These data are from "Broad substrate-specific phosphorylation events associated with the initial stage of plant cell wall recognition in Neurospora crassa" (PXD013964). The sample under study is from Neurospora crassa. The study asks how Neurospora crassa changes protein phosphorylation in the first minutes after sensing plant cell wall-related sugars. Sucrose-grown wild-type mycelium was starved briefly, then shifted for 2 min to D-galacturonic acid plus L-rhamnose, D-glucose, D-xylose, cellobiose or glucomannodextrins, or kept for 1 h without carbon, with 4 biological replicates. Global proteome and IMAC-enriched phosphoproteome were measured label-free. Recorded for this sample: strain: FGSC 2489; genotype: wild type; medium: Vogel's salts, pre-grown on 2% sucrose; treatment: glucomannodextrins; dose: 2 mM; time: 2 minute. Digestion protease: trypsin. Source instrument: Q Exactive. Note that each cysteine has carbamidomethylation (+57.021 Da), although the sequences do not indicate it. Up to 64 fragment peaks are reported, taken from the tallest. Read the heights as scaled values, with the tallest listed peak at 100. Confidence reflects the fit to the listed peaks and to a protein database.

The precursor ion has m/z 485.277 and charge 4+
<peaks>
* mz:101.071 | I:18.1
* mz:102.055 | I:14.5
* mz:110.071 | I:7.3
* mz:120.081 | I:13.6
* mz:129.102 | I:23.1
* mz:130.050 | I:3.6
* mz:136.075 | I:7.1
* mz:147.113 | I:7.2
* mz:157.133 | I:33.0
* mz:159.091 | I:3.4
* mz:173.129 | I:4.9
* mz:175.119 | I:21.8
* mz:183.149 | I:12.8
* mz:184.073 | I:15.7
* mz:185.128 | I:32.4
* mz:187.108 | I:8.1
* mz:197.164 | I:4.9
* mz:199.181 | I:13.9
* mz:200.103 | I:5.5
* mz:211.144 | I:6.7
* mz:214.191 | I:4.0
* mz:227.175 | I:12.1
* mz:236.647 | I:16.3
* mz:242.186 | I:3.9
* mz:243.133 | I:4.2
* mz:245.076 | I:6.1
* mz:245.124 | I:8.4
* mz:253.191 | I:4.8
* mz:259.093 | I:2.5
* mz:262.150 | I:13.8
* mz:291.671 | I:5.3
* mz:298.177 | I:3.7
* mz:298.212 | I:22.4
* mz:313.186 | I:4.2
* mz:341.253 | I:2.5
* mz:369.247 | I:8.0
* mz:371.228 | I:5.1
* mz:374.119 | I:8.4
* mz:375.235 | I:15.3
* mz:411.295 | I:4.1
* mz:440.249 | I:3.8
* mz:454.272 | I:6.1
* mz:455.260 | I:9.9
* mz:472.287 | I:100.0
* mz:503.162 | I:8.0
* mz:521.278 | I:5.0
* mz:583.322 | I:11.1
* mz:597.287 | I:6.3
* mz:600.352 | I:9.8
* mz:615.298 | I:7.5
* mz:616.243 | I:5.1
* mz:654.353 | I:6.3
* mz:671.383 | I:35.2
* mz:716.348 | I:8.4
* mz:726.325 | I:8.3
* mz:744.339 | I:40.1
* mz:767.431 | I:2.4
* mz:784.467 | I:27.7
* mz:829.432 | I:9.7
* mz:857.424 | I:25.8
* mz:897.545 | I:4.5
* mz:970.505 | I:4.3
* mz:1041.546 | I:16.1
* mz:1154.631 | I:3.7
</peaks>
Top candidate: KIEDEEILAILAQPLSR, high, 99%
Molecular formula: C86H148N22O28
Calculated mass: 1937.0833 Da
Share of listed intensity explained: 85%
Bonds covered: 14 of 16
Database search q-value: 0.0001
From protein: Curved DNA-binding protein (NCU00422, U9W548)
Organism: Neurospora crassa
Assigned peaks:
472.287 → y(4)+
744.339 → b(6)+
671.383 → y(6)+
157.133 → internal LA-CO
185.128 → internal LA
784.467 → y(7)+
857.424 → b(7)+
298.212 → internal ILA
175.119 → y(1)+
101.071 → imm(Q)
236.647 → y(4)++
1041.546 → b(9)+
375.235 → y(3)+
102.055 → imm(E)
199.181 → internal IL-CO
262.150 → y(2)+
183.149 → internal PL-CO
227.175 → internal IL
583.322 → y(5)-NH3+
455.260 → y(4)-NH3+
600.352 → y(5)+
829.432 → a(7)+
716.348 → a(6)+
245.124 → y(2)-NH3+
374.119 → internal EDE
726.325 → b(6)-H2O+
503.162 → internal EDEE
369.247 → internal AILA
615.298 → b(5)+
211.144 → internal PL
654.353 → y(6)-NH3+
597.287 → b(5)-H2O+
245.076 → internal ED
454.272 → y(4)-H2O+
200.103 → internal AQ
291.671 → y(5)-H2O++
371.228 → b(3)+
521.278 → b(9)++
897.545 → y(8)+
970.505 → b(8)+
313.186 → internal LAQ
243.133 → internal IE
411.295 → internal ILAI
214.191 → a(2)+
242.186 → b(2)+
298.177 → internal PLS
1154.631 → b(10)+
259.093 → internal EE